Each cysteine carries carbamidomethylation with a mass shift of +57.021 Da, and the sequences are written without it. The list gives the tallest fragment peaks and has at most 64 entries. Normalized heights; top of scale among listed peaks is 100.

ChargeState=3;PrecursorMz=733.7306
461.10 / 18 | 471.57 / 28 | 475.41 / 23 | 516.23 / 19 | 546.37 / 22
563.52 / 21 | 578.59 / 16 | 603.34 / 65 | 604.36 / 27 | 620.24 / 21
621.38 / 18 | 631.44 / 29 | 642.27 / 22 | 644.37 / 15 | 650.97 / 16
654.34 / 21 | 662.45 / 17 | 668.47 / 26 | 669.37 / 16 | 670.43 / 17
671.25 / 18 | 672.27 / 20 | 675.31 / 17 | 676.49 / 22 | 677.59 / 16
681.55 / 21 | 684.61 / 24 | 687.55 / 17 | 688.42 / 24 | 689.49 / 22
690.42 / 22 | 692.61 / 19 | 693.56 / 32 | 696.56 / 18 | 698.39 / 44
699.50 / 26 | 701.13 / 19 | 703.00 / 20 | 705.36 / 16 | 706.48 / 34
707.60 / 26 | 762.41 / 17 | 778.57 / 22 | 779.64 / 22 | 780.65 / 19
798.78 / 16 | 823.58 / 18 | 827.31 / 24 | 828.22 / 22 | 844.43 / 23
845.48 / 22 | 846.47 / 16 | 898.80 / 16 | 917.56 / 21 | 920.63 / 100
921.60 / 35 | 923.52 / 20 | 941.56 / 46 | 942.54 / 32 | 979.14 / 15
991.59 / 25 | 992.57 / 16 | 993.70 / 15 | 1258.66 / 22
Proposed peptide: TAAGEGVFIAIDLPGALGAAQTR [probable]
Elemental formula: C97H159N27O31; Monoisotopic mass: 2198.1695 Da; Error: +0.2 ppm; Bonds covered: 7 of 22; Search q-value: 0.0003; Protein match: Heat shock protein HslVU (TCDM_06442, V5BL31); Position in protein: 217-239; Organism: Trypanosoma cruzi; Precursor neutral mass: 2198.170 Da; Order taken from the database: T1-A10, I11-L13, G15-L17, Q21-R23
Fragment matches: 475.41 y(4) | 546.37 y(5) | 603.34 y(6) | 604.36 y(6) M+1 | 844.43 y(9) | 898.80 b(20)(2+) | 917.56 b(10) | 923.52 y(10)-H2O | 941.56 y(10) | 942.54 y(10) M+1 | 1258.66 b(13)

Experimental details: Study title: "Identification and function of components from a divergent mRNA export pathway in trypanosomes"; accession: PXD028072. Sample from Trypanosoma cruzi Dm28c. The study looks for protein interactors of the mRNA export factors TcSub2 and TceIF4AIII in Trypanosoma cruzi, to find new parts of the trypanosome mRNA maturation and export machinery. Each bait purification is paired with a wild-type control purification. Sample details: strain: Dm28c; genotype: wild type. Digestion: trypsin. Acquisition was done on LTQ Orbitrap XL ETD. Fragment tolerance: 0.5 m/z.